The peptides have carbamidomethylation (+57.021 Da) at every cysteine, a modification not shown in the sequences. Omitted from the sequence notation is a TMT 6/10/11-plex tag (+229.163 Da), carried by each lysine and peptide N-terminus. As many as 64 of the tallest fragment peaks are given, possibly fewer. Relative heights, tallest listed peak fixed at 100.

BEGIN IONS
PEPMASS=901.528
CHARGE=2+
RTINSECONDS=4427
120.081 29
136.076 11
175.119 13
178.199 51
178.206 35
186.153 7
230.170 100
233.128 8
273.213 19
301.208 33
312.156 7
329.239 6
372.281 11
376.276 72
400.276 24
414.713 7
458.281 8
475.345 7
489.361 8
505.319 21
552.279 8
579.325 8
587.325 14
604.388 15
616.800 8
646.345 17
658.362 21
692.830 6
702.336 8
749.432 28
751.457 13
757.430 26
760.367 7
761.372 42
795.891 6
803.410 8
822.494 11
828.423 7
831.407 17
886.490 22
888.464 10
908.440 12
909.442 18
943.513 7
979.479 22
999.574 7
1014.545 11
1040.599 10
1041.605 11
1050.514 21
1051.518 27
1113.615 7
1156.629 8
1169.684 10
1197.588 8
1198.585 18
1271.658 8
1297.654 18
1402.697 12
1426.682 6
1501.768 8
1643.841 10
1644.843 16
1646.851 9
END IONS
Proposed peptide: VEEAVWAVEALK
P(correct): 0.99
Modifications: only the fixed ones
Formula: C78[13C]8H138N16[15N]2O23
Theoretical neutral mass: 1801.0391 Da
Share of listed intensity explained: 26%
Bonds covered: 10 of 11
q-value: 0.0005
Protein's organism: Mus musculus
Observed mass: 1801.041 Da
Cleavage: one end was not made by the enzyme
Peaks accounted for:
* 376.276 = y1
* 489.361 = y2
* 329.239 = b1
* 458.281 = b2
* 587.325 = b3
* 658.362 = b4
* 757.430 = b5
* 943.513 = b6
* 1014.545 = b7
* 1113.615 = b8
* 230.170 = tag ion

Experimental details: The sample was obtained from Mus musculus. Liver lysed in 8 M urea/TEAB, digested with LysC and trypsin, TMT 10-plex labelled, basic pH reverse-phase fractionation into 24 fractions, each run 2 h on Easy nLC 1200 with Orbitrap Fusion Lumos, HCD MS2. Sample conditions: run type: fraction series; material: liver; genotype: Hlcs floxed; time: 24 h fasted; tmt mix: eGFP-injected control and iCre-injected Hlcs liver knockout; fraction: 6. The protease here was trypsin. The measurements used Orbitrap Fusion Lumos as the mass spectrometer and HCD for fragmentation.